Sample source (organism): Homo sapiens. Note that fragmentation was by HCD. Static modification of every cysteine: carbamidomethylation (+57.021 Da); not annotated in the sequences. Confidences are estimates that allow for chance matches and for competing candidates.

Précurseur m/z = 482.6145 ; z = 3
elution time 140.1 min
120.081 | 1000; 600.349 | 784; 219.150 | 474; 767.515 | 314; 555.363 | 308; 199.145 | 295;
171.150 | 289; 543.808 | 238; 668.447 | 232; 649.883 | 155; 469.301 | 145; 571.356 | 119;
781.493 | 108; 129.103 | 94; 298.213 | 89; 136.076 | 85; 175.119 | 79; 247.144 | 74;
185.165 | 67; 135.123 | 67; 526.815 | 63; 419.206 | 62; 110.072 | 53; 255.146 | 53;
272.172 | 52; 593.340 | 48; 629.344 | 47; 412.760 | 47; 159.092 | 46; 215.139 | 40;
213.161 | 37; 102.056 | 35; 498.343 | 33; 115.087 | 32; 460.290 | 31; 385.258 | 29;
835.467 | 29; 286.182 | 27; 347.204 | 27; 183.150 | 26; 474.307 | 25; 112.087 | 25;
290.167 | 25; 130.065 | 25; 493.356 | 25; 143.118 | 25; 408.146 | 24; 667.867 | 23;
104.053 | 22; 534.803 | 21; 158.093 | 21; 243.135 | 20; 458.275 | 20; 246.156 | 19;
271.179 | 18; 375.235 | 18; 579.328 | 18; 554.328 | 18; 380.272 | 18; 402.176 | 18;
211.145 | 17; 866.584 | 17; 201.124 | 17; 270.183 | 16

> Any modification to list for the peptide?
No modifications to list.

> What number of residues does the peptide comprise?
The peptide is 12 residues long.

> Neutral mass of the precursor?
Neutral mass: 1444.822 Da; formula: (m/z − 1.00728) × 3.

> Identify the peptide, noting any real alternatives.
FVFDRPLPVSRL
Chance of being right: 99%

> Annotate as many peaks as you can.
[(375.235, "y3"), (474.307, "y4"), (571.356, "y5"), (286.182, "y5²⁺"), (781.493, "y7"), (469.301, "y8²⁺"), (526.815, "y9²⁺"), (600.349, "y10²⁺"), (649.883, "y11²⁺"), (247.144, "b2"), (271.179, "y2-NH3"), (554.328, "y5-NH3"), (219.150, "a2"), (183.150, "int. PL-CO"), (211.145, "int. PL"), (419.206, "int. FDR"), (112.087, "immonium R-NH3"), (120.081, "immonium F")]

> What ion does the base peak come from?
The ion observed at m/z 120.081 is immonium F. It represents the immonium ion of phenylalanine.

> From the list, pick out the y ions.
y3, y4, y5, y7, y8, y9, y10 and y11.

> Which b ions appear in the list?
b2.

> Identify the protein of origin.
Proteasome subunit alpha type-1 (PSMA1, P25786), residues 97 to 108.